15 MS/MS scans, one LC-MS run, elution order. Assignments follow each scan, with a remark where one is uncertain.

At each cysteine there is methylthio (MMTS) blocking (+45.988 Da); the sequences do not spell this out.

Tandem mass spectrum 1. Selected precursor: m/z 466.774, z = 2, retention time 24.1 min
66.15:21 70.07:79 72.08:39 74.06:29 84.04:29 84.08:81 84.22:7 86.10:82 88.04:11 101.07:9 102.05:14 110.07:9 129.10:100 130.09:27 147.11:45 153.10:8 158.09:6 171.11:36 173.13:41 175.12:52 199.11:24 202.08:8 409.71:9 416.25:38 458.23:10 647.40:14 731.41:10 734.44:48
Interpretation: TPSSATLKK (fairly high, 90%)
Identified fragments: 129.10 -> y1-18, 86.10 -> immonium L/I, 84.08 -> immonium K-17, 70.07 -> immonium P, 734.44 -> y7, 147.11 -> y1, 416.25 -> y8^2+, 171.11 -> a2, 74.06 -> a1, 130.09 -> y1-17, 199.11 -> b2, 647.40 -> y6

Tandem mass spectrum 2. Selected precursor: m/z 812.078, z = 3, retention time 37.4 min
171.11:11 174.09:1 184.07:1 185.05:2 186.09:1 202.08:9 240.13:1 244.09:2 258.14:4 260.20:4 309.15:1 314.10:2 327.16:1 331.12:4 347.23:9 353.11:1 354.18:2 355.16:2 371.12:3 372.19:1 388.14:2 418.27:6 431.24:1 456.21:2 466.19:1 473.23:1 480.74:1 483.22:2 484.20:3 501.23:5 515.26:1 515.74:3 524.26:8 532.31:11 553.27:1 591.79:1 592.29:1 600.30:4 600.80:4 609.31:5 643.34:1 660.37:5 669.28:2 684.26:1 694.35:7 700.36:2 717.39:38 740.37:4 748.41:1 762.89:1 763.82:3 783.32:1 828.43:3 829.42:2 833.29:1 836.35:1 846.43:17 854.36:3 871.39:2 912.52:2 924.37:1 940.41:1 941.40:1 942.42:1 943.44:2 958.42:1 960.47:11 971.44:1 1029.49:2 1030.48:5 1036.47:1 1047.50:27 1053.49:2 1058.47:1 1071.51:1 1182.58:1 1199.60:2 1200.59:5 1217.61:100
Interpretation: no peptide assigned

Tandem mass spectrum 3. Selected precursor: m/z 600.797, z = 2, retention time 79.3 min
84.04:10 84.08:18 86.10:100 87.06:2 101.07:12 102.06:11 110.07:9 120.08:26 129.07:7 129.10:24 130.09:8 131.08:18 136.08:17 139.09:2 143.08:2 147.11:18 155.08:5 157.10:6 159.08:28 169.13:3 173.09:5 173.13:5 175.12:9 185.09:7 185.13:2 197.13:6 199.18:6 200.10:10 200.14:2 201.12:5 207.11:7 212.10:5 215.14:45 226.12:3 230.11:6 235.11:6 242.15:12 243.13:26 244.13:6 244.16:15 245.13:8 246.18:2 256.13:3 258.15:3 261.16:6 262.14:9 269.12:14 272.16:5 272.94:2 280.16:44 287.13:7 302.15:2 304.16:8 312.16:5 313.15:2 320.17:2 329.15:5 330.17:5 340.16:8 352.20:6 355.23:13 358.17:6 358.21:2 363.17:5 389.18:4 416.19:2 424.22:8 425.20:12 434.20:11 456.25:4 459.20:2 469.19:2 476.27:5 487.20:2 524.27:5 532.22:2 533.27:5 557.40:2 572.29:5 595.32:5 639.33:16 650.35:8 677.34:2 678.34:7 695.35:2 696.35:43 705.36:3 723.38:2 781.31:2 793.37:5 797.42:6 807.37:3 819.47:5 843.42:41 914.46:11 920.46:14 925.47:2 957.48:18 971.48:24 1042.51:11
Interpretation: unidentified

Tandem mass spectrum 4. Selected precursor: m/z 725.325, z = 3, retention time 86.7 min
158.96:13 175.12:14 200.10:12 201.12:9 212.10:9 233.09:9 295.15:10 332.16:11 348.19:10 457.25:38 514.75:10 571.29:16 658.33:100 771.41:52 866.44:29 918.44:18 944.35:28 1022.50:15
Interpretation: unidentified

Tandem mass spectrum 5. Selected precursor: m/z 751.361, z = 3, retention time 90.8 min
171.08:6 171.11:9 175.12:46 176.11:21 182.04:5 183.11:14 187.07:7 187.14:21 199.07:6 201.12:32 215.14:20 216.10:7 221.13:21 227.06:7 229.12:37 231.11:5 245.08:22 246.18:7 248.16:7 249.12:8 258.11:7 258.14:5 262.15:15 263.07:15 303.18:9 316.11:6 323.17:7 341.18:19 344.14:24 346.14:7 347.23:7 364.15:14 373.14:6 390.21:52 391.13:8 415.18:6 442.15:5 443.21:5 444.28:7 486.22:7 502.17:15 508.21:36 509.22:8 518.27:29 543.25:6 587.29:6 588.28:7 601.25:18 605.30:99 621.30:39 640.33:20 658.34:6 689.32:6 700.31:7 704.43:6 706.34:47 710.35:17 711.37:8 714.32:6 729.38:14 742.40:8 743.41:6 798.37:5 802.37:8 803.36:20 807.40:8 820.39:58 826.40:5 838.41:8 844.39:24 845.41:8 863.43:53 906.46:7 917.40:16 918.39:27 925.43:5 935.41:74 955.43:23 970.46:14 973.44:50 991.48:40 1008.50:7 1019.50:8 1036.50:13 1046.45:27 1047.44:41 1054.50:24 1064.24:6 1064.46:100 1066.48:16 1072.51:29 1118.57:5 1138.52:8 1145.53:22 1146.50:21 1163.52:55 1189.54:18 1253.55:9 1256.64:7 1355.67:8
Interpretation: not identified

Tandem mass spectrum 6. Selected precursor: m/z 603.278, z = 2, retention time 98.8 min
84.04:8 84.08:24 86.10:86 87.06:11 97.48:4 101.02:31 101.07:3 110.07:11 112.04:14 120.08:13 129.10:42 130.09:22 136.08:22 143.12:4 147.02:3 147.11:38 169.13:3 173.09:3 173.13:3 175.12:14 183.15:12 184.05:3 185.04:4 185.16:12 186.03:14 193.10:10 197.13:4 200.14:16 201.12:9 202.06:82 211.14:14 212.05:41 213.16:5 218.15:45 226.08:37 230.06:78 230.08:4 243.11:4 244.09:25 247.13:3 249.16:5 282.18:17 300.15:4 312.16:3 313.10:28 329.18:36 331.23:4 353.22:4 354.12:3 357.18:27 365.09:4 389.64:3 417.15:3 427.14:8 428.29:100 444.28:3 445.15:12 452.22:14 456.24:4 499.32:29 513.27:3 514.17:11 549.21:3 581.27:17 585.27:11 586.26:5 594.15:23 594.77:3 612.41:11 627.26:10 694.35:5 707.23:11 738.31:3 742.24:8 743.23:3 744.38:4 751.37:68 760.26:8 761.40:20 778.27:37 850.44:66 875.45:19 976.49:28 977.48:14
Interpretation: none found

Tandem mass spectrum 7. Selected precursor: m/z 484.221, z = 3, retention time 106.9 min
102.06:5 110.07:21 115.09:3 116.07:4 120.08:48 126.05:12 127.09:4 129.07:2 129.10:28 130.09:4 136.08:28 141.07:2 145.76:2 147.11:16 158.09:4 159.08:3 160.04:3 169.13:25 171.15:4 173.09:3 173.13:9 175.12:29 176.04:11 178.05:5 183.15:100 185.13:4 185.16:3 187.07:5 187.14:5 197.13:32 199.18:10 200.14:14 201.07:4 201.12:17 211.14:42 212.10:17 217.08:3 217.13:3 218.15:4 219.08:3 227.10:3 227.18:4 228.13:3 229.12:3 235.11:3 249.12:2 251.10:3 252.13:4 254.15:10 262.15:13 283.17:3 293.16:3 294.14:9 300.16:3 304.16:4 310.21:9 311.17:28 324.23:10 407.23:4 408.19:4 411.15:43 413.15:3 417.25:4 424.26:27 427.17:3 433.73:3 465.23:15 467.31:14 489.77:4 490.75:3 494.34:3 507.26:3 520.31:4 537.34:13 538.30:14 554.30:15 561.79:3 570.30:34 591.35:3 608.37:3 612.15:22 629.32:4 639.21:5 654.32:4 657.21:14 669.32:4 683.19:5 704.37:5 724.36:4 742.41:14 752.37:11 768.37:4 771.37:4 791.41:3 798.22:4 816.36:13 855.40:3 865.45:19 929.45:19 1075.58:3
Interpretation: not identified
Some peaks fit a peptide that may have been co-isolated: VPLPILM[+15.9949]DHIER (3+), giving 175.12 -> y1, 197.13 -> b2, 304.16 -> y2, 310.21 -> b3, 417.25 -> y3, 554.30 -> y4, 816.36 -> y6, 929.45 -> y7

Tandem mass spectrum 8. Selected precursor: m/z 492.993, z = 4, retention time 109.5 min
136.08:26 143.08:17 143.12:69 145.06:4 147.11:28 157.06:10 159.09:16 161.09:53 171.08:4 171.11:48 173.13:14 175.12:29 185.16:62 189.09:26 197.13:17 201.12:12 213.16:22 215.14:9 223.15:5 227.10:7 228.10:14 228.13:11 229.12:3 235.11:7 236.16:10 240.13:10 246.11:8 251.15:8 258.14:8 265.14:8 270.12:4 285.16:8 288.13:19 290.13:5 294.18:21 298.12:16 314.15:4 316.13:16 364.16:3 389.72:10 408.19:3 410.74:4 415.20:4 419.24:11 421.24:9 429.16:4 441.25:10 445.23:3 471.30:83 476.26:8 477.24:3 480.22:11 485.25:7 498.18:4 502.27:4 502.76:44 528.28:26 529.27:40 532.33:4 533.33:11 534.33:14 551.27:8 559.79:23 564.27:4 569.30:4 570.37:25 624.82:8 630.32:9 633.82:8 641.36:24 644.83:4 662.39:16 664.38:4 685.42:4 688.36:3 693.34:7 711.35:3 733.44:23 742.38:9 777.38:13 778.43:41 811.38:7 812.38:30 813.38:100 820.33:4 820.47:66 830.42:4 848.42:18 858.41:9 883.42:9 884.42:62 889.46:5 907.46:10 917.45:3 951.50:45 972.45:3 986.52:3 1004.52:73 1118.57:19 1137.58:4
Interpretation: not identified
Some peaks fit a peptide that may have been co-isolated: TSGINPEHLSFFK (3+), giving 147.11 -> y1, 189.09 -> b2, 246.11 -> b3, 294.18 -> y2, 441.25 -> y3, 528.28 -> y4, 641.36 -> y5, 778.43 -> y6, 907.46 -> y7, 1004.52 -> y8, 1118.57 -> y9

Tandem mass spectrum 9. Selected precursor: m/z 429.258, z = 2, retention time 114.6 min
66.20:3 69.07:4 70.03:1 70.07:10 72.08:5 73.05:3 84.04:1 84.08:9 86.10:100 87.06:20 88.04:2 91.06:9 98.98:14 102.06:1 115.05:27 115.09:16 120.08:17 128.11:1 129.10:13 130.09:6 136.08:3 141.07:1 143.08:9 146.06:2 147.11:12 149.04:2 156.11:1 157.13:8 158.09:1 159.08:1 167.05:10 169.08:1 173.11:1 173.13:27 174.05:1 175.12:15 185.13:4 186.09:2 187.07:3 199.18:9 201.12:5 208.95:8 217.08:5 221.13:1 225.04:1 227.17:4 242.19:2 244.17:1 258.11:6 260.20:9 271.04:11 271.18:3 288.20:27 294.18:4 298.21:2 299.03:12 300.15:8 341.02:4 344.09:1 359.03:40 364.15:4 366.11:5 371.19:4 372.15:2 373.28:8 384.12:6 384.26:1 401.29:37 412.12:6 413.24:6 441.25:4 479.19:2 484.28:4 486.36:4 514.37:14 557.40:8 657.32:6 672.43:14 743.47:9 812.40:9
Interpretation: NIQELLK (very low, 30%); else NLQELLK (very low, 5%)
Identified fragments (best match): 86.10 -> immonium L/I, 87.06 -> a1, 129.10 -> y1-18, 147.11 -> y1, 260.20 -> y2, 84.08 -> immonium K-17, 743.47 -> y6, 373.28 -> y3, 130.09 -> y1-17, 484.28 -> internal-IQEL, 371.19 -> internal-IQE, 242.19 -> y2-18, 84.04 -> immonium E-18, 102.06 -> immonium E

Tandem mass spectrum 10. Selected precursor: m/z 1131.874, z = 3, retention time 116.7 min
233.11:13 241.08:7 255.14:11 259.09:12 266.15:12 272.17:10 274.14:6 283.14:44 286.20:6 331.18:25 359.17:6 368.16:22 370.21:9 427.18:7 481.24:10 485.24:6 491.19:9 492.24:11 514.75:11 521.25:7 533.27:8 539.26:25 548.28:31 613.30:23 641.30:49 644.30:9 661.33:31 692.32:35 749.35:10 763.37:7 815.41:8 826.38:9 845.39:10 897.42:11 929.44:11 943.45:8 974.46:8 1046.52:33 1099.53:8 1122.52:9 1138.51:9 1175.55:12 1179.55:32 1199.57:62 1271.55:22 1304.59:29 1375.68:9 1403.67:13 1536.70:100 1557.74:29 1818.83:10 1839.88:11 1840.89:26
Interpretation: not identified

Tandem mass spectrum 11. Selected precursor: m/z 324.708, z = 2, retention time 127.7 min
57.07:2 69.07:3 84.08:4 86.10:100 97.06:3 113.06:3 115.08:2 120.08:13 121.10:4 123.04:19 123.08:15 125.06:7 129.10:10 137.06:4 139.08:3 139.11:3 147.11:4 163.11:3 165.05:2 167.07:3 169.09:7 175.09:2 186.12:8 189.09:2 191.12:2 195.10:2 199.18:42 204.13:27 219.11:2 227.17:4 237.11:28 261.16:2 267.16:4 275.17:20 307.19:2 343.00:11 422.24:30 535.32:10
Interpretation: not identified

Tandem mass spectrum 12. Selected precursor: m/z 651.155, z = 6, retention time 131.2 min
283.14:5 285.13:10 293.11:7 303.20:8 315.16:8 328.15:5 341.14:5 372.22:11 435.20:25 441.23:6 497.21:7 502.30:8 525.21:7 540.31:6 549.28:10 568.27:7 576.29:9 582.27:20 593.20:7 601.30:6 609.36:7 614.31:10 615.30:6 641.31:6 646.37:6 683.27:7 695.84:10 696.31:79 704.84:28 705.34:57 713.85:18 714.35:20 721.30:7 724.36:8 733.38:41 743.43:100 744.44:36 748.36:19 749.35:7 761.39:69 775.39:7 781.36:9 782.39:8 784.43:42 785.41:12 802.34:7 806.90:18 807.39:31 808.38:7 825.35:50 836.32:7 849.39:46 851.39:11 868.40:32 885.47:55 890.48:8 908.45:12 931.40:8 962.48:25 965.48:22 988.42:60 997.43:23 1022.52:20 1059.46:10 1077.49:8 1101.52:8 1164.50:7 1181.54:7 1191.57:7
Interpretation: no confident match

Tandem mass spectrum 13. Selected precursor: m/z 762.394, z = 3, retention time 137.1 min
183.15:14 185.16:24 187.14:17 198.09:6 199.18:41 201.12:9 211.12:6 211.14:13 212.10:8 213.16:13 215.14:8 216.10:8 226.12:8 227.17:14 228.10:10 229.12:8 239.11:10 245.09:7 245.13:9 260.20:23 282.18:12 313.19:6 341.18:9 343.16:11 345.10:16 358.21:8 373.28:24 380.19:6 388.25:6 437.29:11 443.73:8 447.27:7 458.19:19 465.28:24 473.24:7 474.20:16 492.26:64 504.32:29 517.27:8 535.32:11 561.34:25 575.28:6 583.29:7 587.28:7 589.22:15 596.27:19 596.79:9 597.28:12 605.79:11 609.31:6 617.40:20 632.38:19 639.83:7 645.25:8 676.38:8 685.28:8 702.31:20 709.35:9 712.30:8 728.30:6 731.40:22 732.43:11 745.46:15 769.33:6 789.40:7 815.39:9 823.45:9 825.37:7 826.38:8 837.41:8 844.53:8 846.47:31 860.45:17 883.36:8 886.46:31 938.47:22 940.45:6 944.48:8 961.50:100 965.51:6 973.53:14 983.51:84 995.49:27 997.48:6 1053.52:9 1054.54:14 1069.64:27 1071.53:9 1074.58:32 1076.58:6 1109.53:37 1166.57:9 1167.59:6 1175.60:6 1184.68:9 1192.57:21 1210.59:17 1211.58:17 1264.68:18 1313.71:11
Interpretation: no reliable match
Some peaks fit a peptide that may have been co-isolated: IITHPNFNGNTLDNDIMLIK (3+), giving 227.17 -> b2, 260.20 -> y2, 373.28 -> y3, 465.28 -> b4, 504.32 -> y4, 617.40 -> y5, 676.38 -> b6, 732.43 -> y6, 823.45 -> b7, 846.47 -> y7, 961.50 -> y8, 1074.58 -> y9

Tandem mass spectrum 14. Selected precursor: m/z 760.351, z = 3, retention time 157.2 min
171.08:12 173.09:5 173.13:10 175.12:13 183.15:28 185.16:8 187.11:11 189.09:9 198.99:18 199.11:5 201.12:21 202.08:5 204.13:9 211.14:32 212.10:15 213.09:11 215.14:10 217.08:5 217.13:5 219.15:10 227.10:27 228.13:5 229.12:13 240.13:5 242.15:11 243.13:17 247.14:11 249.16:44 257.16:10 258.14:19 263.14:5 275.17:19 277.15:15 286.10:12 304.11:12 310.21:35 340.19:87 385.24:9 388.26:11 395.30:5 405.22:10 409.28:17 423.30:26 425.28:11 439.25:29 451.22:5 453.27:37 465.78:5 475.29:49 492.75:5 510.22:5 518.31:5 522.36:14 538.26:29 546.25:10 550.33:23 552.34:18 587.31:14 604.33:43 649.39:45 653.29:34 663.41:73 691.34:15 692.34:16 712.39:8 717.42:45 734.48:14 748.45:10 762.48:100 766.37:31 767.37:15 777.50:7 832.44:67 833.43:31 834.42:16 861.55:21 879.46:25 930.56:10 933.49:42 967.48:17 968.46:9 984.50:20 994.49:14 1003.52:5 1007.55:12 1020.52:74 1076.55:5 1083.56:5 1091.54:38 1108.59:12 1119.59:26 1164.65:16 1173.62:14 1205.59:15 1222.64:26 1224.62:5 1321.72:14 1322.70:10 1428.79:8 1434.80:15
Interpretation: none found

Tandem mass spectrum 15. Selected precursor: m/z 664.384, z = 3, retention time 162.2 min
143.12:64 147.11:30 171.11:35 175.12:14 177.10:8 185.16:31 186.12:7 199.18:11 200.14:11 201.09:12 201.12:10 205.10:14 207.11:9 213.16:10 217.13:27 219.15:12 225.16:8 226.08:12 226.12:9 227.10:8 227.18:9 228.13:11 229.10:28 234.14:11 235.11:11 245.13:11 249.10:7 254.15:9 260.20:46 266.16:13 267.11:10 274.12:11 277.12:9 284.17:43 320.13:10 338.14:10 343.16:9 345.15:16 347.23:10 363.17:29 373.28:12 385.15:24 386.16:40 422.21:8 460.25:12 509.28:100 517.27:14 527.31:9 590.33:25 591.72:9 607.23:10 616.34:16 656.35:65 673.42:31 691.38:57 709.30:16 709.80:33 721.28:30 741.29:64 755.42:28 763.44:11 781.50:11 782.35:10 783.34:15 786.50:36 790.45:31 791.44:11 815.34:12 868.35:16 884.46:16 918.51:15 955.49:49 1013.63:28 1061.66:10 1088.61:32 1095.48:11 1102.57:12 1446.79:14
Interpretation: AVVFKPFLGEIVTGWISK (fairly high, 95%)
Identified fragments: 143.12 -> a2, 691.38 -> y6, 171.11 -> b2, 1088.61 -> b10, 790.45 -> y7, 147.11 -> y1, 590.33 -> y5, 1446.79 -> y13, 234.14 -> y2, 347.23 -> y3

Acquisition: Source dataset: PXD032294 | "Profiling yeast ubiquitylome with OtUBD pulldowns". The biological material was derived from Saccharomyces cerevisiae. Sample details: material: whole cell lysate, affinity pulldown eluate; medium: YPD; time: mid-exponential phase. Digestion of the proteins employed trypsin. These spectra were measured on Q Exactive.